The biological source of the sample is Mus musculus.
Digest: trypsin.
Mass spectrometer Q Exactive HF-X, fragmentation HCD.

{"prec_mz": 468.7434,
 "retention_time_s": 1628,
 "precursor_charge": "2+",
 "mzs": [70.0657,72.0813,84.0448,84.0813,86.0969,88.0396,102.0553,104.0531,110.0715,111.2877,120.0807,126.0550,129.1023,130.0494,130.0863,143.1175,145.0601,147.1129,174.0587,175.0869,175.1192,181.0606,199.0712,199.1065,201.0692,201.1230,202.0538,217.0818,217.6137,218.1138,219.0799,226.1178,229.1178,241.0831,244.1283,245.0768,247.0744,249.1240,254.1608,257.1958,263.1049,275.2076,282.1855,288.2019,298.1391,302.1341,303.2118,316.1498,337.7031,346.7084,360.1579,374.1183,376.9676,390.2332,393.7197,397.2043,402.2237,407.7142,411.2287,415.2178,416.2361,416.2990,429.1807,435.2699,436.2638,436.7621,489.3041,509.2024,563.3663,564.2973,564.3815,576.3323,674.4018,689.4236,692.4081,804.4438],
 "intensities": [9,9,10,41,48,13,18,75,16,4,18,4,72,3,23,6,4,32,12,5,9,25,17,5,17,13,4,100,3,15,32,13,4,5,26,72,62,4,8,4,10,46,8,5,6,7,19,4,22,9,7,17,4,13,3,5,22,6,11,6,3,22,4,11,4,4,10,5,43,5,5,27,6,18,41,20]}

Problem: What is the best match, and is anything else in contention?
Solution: DEEFIRK
How sure: near certain

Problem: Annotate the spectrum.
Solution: y1+ at 147.1129; y2+ at 303.2118; y3+ at 416.2990; y4+ at 563.3663; y4++ at 282.1855; y5+ at 692.4081; y5++ at 346.7084; y6++ at 411.2287; b2+ at 245.0768; b3+ at 374.1183; y1-H2O+ at 129.1023; y1-NH3+ at 130.0863; y5-H2O+ at 674.4018; y5-H2O++ at 337.7031; y6-H2O++ at 402.2237; a1+ at 88.0396; a2+ at 217.0818; E-H2O immonium at 84.0448; K-NH3 immonium at 84.0813; L/I immonium at 86.0969; E immonium at 102.0553; F immonium at 120.0807

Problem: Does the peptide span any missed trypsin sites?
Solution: Cleavage did not occur after R6; the total is 1.

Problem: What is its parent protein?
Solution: Transcription initiation factor TFIID subunit 1 (Taf1, Q80UV9), residues 1223 to 1229.